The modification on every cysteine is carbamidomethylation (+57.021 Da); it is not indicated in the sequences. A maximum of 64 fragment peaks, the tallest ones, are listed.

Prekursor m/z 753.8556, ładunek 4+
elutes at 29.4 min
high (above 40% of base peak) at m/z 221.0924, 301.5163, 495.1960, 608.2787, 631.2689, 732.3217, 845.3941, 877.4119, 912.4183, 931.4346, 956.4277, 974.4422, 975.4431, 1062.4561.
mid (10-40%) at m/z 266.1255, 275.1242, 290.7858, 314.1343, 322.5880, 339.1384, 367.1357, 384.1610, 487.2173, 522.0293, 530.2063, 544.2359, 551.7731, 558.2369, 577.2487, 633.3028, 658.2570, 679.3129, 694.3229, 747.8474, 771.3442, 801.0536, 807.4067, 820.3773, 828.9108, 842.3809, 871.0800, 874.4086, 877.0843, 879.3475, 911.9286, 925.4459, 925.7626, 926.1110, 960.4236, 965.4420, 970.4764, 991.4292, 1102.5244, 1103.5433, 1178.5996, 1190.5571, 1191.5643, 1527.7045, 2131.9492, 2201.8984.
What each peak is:
| m/z | ion |
|---|---|
| 487.2173 | y4 |
| 544.2359 | y5 +G |
| 631.2689 | y6 +S |
| 732.3217 | y7 +T |
| 845.3941 | y8 +I |
| 974.4422 | y9 +E |
| 1102.5244 | y10 +K |
| 551.7731 | y10^2+ |
| 633.3028 | y11^2+ +Y |
| 911.9286 | y16^2+ |
| 608.2787 | y16^3+ |
| 877.0843 | y24^3+ |
| 931.4346 | y25^3+ +Y |
| 221.0924 | b2 +GY |
| 384.1610 | b3 +Y |
| 991.4292 | b9 |
| 1062.4561 | b10 +A |
| 1190.5571 | b11 +K |
| 874.4086 | b16^2+ |
| 1191.5643 | b21^2+ |
| 275.1242 | y2-H2O |
| 956.4277 | y9-H2O |
| 266.1255 | int(HQ) |
| 339.1384 | int(SGHG) |
| 367.1357 | int(GGDH) |
| 558.2369 | int(PTTEE) |
| 877.4119 | y24^3+ 13C |
| 975.4431 | y9 13C |
Assignment: GYYGGDHQIAKPTTEEYKEITSGHGHH - confident, 99%
Modifications: none
Bonds covered: 13 of 26
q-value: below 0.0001
Residues whose order the peaks leave open: G1-Y2, G4-I9, P12-E16, H24-H27

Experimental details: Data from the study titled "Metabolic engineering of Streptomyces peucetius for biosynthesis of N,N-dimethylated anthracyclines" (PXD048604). Organism: Streptomyces peucetius subsp. caesius. Proteins were proteolysed with trypsin. Data were collected with HCD fragmentation on Q Exactive HF.